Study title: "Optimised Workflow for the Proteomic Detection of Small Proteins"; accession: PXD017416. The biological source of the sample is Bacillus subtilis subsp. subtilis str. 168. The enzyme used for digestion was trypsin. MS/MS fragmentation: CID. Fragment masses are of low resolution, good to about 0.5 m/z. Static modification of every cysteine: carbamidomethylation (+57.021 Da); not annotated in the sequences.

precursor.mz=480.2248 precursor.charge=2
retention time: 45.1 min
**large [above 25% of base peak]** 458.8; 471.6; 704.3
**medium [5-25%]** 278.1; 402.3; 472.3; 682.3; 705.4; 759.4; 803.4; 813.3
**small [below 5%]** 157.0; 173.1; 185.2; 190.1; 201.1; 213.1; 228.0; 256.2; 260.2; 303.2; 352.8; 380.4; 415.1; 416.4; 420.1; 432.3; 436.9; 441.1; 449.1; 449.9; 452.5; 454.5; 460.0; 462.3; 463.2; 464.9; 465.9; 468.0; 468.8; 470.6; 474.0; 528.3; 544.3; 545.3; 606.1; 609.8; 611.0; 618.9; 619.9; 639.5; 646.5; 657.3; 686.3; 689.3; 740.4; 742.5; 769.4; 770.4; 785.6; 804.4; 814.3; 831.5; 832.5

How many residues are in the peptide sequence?
Residues: 7.

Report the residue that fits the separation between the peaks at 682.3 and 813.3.
The peaks are 131.0 apart, matching methionine (M) with residue mass 131.0.

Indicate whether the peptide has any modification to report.
Yes. What should be reported: carbamylation on the N-terminus.

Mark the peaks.
  278.1 y2 +MK
  415.1 y3 +H
  544.3 y4 +E
  704.3 y5 +C
  352.8 y5(2+)
  803.4 y6 +V
  402.3 y6(2+)
  157.0 b1 +(carb)-L
  256.2 b2 +V
  682.3 b5 +CEH
  813.3 b6 +M
  471.6 p-18(2+)
  705.4 y5 iso1
  804.4 y6 iso1
  814.3 b6 iso1

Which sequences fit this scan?
* (carb)-LVCEHMK (85%)

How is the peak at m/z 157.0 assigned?
The peak at m/z 157.0 belongs to b1, i.e. the first residue (L), charge 1+.

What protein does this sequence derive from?
CTP synthase (pyrG, P13242), residues 260 to 266.

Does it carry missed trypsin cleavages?
Zero missed sites.

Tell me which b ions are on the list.
b1, b2, b5 and b6.